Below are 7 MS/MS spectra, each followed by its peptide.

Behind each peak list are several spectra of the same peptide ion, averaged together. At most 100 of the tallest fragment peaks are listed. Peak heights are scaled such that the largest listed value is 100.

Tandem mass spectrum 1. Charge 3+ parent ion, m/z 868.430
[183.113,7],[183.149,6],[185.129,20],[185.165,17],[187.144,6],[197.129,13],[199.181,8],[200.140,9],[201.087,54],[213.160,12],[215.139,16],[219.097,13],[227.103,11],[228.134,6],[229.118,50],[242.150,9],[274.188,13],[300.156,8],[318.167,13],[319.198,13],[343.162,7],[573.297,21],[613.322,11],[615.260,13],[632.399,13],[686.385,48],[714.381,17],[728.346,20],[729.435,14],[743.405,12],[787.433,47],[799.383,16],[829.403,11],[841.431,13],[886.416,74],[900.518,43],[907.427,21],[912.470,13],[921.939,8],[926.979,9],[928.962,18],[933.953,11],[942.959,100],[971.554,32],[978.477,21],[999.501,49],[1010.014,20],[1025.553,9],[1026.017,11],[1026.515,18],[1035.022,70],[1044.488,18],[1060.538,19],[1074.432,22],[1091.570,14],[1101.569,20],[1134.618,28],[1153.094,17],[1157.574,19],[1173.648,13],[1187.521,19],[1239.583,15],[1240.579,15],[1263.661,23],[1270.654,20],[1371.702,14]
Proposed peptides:
1. VN[Deamidated]GELVDAC[Carbamidomethyl]DLIEN[Deamidated]DAQLSIITAK (90%)
Modified residues: deamidation on N2, carbamidomethylation on C9 and deamidation on N14; Matched intensity: 9%; From protein: Threonine--tRNA ligase (thrS, P0A8M3)
Peak assignments: [(319.198, "y3"), (632.399, "y6"), (613.322, "b6"), (728.346, "b7"), (799.383, "b8"), (1074.432, "b10"), (1187.521, "b11"), (200.140, "y2-H2O")]

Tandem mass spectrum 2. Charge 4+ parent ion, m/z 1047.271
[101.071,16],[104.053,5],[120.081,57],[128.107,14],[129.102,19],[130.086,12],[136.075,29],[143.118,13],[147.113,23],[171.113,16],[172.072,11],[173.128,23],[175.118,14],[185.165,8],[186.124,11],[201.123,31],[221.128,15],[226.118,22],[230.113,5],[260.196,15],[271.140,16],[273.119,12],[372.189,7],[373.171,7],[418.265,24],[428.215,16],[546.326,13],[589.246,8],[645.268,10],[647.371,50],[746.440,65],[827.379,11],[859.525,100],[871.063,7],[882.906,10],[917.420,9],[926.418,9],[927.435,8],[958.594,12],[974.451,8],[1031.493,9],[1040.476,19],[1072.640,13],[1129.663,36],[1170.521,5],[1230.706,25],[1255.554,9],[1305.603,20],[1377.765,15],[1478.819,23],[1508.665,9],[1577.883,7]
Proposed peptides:
1. VTGDTDQPIHIESDQQSLDMQGNVVTFTGNVIVTQGTIK (99%)
Modified residues: none; Matched intensity: 79%; From protein: Lipopolysaccharide export system protein LptA (lptA, P0ADV1)
Peak assignments: [(147.113, "y1"), (260.196, "y2"), (418.265, "y4"), (546.326, "y5"), (647.371, "y6"), (746.440, "y7"), (859.525, "y8"), (958.594, "y9"), (1072.640, "y10"), (1129.663, "y11"), (1230.706, "y12"), (1377.765, "y13"), (1478.819, "y14"), (1577.883, "y15"), (201.123, "b2"), (373.171, "b4"), (589.246, "b6"), (927.435, "b9"), (1508.665, "b14"), (882.906, "b16^2"), (926.418, "b17^2"), (1040.476, "b19^2"), (1255.554, "b23^2"), (129.102, "y1-H2O"), (130.086, "y1-NH3"), (917.420, "b17-H2O^2"), (974.451, "b18-NH3^2"), (173.128, "a2"), (172.072, "int. GN"), (226.118, "int. QP"), (230.113, "int. TQ"), (271.140, "int. GNV"), (273.119, "int. TGN"), (372.189, "int. TGNV"), (101.071, "Q immonium"), (104.053, "M immonium"), (120.081, "F immonium")]

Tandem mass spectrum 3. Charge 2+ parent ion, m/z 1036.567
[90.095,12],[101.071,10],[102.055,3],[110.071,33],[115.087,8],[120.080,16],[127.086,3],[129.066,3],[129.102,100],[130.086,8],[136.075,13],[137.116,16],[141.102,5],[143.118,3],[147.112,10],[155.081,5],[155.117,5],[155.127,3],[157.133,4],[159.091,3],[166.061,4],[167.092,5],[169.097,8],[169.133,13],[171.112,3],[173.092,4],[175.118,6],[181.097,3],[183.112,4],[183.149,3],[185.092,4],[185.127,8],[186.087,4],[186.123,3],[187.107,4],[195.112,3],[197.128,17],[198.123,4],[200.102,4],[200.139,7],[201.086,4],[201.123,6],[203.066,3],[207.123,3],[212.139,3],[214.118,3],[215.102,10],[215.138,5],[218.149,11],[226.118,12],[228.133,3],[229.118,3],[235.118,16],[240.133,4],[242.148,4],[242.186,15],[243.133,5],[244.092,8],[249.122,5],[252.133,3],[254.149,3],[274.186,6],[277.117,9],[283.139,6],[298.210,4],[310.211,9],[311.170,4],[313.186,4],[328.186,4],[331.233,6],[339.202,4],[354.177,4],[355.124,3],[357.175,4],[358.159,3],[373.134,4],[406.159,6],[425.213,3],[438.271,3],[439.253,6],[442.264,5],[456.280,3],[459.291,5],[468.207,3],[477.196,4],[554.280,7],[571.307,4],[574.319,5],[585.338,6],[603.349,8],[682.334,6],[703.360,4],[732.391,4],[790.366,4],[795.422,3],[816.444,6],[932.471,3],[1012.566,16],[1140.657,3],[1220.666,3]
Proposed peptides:
1. VN[Deamidated]LKFEEAKPVLEDQLAK (99%)
Modified residues: deamidation on N2; Matched intensity: 46%; From protein: TraT complement resistance protein (traT, P13979)
Peak assignments: [(147.112, "y1"), (218.149, "y2"), (331.233, "y3"), (459.291, "y4"), (574.319, "y5"), (703.360, "y6"), (816.444, "y7"), (1012.566, "y9"), (1140.657, "y10"), (215.102, "b2"), (328.186, "b3"), (456.280, "b4"), (603.349, "b5"), (732.391, "b6"), (932.471, "b8"), (129.102, "y1-H2O"), (130.086, "y1-NH3"), (200.139, "y2-H2O"), (201.123, "y2-NH3"), (442.264, "y4-NH3"), (438.271, "b4-H2O"), (439.253, "b4-NH3"), (585.338, "b5-H2O"), (187.107, "a2"), (310.211, "int. PVL"), (313.186, "int. QLA"), (355.124, "int. EDQ-H2O"), (357.175, "int. DQL"), (358.159, "int. LED"), (373.134, "int. EDQ"), (406.159, "int. FEE"), (477.196, "int. FEEA"), (554.280, "int. PVLED"), (682.334, "int. PVLEDQ"), (101.071, "Q immonium"), (102.055, "E immonium"), (120.080, "F immonium")]

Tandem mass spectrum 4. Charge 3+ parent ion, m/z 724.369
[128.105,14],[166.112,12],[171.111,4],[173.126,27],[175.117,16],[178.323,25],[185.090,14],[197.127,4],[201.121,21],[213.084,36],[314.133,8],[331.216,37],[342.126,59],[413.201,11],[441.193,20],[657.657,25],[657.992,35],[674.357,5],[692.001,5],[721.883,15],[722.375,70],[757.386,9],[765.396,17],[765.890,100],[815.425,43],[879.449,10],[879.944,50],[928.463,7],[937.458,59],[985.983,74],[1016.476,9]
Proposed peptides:
1. VTPDEVSPVTLGDNLTSN[Deamidated]RR (85%)
2. VTPDEVSPVTLGDN[Deamidated]LTSNRR (5%)
The peaks do not settle the modification site.
Modified residues: deamidation on N18; Matched intensity: 86%; From protein: 4-deoxy-L-threo-5-hexosulose-uronate ketol-isomerase (kduI, Q46938)
Peak assignments (first sequence): [(175.117, "y1"), (331.216, "y2"), (166.112, "y2^2"), (722.375, "y13^2"), (765.890, "y14^2"), (815.425, "y15^2"), (879.944, "y16^2"), (937.458, "y17^2"), (985.983, "y18^2"), (657.657, "y18^3"), (201.121, "b2"), (413.201, "b4"), (173.126, "a2"), (171.111, "int. LG"), (185.090, "int. SP"), (197.127, "int. PV"), (213.084, "int. PD"), (314.133, "int. TPD"), (342.126, "int. PDE"), (441.193, "int. PDEV"), (657.992, "y18^3 isotope")]

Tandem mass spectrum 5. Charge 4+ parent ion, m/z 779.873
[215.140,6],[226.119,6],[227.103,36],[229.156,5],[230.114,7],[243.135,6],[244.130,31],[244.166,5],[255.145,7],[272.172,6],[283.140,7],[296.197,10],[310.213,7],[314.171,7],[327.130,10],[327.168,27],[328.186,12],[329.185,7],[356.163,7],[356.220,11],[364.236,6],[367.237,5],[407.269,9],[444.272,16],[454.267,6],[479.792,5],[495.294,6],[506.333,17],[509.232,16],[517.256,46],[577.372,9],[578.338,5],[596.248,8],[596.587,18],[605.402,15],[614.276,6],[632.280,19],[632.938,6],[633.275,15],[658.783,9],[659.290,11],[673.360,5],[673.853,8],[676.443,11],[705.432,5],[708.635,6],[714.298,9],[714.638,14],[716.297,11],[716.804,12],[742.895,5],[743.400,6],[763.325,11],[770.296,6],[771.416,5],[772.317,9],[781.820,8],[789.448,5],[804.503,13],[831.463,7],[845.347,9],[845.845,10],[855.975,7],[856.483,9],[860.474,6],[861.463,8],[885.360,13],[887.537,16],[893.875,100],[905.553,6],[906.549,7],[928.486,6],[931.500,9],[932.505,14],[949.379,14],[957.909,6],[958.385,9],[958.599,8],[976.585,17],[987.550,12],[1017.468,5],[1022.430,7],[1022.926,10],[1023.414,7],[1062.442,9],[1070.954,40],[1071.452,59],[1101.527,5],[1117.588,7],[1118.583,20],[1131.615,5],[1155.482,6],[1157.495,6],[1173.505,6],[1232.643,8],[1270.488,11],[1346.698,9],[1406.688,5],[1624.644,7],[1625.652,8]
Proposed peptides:
1. VPLPVVAQTAPEQPEENNADNRDN[Deamidated]GGMPR (98%)
Modified residues: deamidation on N24; Matched intensity: 58%
Peak assignments: [(272.172, "y2"), (517.256, "y5"), (632.280, "y6"), (1017.468, "y9"), (509.232, "y9^2"), (659.290, "y12^2"), (716.297, "y13^2"), (845.347, "y15^2"), (893.875, "y16^2"), (596.248, "y16^3"), (957.909, "y17^2"), (1022.430, "y18^2"), (1070.954, "y19^2"), (714.298, "y19^3"), (310.213, "b3"), (407.269, "b4"), (506.333, "b5"), (605.402, "b6"), (676.443, "b7"), (804.503, "b8"), (905.553, "b9"), (976.585, "b10"), (255.145, "y2-NH3"), (772.317, "y14-NH3^2"), (885.360, "y16-NH3^2"), (949.379, "y17-NH3^2"), (1062.442, "y19-NH3^2"), (887.537, "b9-H2O"), (226.119, "int. QP"), (227.103, "int. PE"), (230.114, "int. QT"), (296.197, "int. PVV"), (367.237, "int. PVVA"), (495.294, "int. PVVAQ"), (577.372, "int. PLPVVA"), (633.275, "y6 isotope"), (714.638, "y19^3 isotope"), (716.804, "y13^2 isotope"), (845.845, "y15^2 isotope"), (906.549, "b9 isotope"), (1022.926, "y18^2 isotope"), (1023.414, "y18^2 2nd isotope"), (1071.452, "y19^2 isotope")]

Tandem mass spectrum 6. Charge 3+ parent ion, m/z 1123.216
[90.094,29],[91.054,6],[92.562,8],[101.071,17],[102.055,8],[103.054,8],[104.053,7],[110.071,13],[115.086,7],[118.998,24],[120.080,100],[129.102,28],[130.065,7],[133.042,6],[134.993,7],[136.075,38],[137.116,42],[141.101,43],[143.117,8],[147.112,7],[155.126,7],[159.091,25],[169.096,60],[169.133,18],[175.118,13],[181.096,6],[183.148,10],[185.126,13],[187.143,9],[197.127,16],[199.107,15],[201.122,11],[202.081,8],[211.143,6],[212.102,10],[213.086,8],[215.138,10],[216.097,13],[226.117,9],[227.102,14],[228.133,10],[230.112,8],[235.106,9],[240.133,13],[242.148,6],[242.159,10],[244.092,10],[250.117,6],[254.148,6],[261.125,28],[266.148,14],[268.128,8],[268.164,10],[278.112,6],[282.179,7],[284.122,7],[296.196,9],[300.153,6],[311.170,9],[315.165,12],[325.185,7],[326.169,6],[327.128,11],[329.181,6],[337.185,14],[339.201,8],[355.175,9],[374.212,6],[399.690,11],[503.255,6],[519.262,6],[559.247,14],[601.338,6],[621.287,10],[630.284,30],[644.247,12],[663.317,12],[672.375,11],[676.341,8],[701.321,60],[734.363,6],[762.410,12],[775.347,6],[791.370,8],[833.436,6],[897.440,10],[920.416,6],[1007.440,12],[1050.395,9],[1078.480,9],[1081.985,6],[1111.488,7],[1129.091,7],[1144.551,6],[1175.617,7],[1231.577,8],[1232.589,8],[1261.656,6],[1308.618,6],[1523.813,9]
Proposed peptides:
1. VCHEVGLDAGEVVIGSDIETLSDDELANLAQR (90%)
Modified residues: none; Matched intensity: 9%; From protein: Magnesium-transporting ATPase, P-type 1 (mgtA, P0ABB8)
Peak assignments: [(175.118, "y1"), (374.212, "y3"), (601.338, "y5"), (672.375, "y6"), (1144.551, "y10"), (1231.577, "y11"), (1308.618, "b13"), (897.440, "b18^2"), (101.071, "Q immonium"), (102.055, "E immonium"), (110.071, "H immonium"), (1232.589, "y11 isotope")]

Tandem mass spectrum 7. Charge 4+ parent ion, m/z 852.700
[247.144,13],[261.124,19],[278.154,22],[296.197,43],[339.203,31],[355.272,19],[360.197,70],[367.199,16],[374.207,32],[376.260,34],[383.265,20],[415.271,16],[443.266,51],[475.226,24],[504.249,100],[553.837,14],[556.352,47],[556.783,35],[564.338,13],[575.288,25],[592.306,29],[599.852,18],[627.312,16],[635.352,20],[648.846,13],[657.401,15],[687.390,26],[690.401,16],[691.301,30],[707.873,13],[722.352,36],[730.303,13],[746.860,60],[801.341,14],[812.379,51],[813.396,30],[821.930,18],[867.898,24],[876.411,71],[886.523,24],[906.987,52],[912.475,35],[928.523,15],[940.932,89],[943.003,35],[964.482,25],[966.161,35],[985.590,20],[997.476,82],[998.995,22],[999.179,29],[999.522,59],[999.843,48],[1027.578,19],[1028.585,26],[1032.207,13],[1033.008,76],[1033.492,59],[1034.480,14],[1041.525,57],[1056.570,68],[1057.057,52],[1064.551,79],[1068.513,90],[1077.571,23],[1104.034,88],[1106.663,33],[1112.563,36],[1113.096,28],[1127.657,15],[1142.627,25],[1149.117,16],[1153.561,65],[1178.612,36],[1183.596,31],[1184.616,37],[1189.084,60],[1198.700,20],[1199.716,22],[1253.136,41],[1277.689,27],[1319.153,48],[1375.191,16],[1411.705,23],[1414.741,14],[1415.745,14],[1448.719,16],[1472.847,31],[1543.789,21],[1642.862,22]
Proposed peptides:
1. VAVIGGGN[Deamidated]SGVEAAIDLAGIVEHVTLLEFAPEMK (99%)
Modified residues: deamidation on N8; Matched intensity: 29%; From protein: Alkyl hydroperoxide reductase subunit F (ahpF, P35340)
Peak assignments: [(278.154, "y2"), (504.249, "y4"), (575.288, "y5"), (722.352, "y6"), (964.482, "y8"), (1077.571, "y9"), (1178.612, "y10"), (1277.689, "y11"), (1414.741, "y12"), (707.873, "y12^2"), (1543.789, "y13"), (1642.862, "y14"), (821.930, "y14^2"), (906.987, "y16^2"), (1056.570, "y19^2"), (1113.096, "y20^2"), (383.265, "b4"), (813.396, "b10"), (912.475, "b11"), (1041.525, "b12"), (1112.563, "b13"), (1183.596, "b14"), (1411.705, "b16"), (261.124, "y2-NH3"), (1057.057, "b23-H2O^2"), (355.272, "a4"), (1184.616, "b14 isotope"), (1415.745, "y12 isotope")]

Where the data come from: Sample: Escherichia coli. The data were collected using HCD fragmentation.